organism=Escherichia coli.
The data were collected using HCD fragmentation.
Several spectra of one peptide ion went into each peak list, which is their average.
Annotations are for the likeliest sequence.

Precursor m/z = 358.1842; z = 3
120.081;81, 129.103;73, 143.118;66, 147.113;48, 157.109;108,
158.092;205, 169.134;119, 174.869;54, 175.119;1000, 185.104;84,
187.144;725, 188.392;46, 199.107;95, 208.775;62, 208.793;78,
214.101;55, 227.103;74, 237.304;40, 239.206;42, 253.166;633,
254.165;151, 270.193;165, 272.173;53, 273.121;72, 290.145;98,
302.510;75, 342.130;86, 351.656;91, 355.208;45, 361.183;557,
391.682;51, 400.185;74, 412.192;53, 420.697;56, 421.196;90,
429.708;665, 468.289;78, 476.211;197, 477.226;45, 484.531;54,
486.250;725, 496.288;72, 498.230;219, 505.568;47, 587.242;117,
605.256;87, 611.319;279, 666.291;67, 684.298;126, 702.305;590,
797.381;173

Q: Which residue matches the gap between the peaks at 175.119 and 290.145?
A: Subtraction gives 115.026, which matches the residue mass of aspartate (D) (115.027).

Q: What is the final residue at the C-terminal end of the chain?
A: It is arginine (R).

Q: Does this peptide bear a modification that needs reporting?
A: No reportable modification.

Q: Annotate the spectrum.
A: 157.11 is y1-H2O, 158.09 is y1-NH3, 175.12 is y1, 187.14 is a2, 199.11 is PE-CO internal, 227.10 is PE internal, 254.17 is RP internal, 270.19 is LR internal, 273.12 is y2-NH3, 290.15 is y2, 342.13 is PED internal, 351.66 is y6^2, 361.18 is y3, 420.70 is y7-H2O^2, 421.20 is y7-NH3^2, 429.71 is y7^2, 468.29 is b4, 476.21 is y4, 486.25 is y8^2, 496.29 is LRPE internal, 498.23 is RPED internal, 587.24 is y5-H2O, 605.26 is y5, 684.30 is y6-H2O, 702.31 is y6

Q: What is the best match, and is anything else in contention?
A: TLRPEDADR
How sure: 99%